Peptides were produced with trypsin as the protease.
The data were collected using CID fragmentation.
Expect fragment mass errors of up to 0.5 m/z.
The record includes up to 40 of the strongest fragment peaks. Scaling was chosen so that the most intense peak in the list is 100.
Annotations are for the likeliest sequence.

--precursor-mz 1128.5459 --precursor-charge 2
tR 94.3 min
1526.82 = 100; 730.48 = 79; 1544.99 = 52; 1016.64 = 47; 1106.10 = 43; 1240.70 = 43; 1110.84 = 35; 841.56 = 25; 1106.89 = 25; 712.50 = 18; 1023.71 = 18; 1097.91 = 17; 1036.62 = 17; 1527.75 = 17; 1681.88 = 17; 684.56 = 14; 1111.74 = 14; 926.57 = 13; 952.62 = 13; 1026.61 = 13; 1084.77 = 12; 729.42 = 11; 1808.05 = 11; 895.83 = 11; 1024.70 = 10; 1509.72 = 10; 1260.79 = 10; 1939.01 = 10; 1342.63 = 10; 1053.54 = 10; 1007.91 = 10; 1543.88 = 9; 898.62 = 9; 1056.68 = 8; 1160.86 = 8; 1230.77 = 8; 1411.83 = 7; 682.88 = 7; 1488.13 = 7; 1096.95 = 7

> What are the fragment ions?
a7: 684.56
b7: 712.50
y6: 730.48
y15^2+: 841.56
b9: 898.62
y17^2+: 926.57
y9: 1016.64
b10: 1026.61
y19^2+: 1036.62
y11: 1230.77
b12: 1240.70
b14: 1411.83
b15-NH3: 1509.72
b15: 1526.82
y14: 1544.99
y15: 1681.88
b18: 1808.05
b19: 1939.01

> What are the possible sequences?
#1 ALGYGIHGEQVDGNDPLAMYK[Label:13C(6)15N(2)] (confidence 0.99)